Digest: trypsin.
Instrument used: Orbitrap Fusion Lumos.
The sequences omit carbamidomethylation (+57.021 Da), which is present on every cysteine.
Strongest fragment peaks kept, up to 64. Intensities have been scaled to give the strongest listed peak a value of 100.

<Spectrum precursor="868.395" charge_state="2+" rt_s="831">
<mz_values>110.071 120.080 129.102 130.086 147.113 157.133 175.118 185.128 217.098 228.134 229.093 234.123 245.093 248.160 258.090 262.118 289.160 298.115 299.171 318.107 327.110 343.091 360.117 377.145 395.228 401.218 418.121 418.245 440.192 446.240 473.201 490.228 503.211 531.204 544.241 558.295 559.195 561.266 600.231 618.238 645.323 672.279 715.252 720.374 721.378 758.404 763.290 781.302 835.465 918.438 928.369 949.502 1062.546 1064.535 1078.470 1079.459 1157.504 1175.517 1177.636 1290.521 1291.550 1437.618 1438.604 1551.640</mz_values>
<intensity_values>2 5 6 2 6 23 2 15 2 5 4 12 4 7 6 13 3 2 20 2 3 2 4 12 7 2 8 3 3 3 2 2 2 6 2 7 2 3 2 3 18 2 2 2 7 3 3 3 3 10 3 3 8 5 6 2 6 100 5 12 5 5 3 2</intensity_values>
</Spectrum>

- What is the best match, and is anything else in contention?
  ALNFDPCCISYFTK (99%)

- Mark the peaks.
  120.080 -> imm F; 129.102 -> y1-H2O+; 130.086 -> y1-NH3+; 147.113 -> y1+; 157.133 -> a2+; 185.128 -> b2+; 228.134 -> internal LN; 234.123 -> internal NF-CO; 248.160 -> y2+; 258.090 -> internal PC; 262.118 -> internal NF; 299.171 -> b3+; 377.145 -> internal NFD; 395.228 -> y3+; 418.121 -> internal PCC; 418.245 -> a4+; 446.240 -> b4+; 490.228 -> internal LNFD; 531.204 -> internal PCCI; 544.241 -> b5-NH3+; 558.295 -> y4+; 561.266 -> b5+; 618.238 -> internal PCCIS; 645.323 -> y5+; 758.404 -> y6+; 781.302 -> internal PCCISY; 918.438 -> y7+; 1078.470 -> y8+; 1157.504 -> y9-H2O+; 1175.517 -> y9+; 1437.618 -> y11+

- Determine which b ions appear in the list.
  b2, b3, b4 and b5.

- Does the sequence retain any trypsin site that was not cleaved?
  None were missed.

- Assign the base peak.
  Ion y9+ is the peak at m/z 1175.517: the last 9 residues (PCCISYFTK), charge 1+.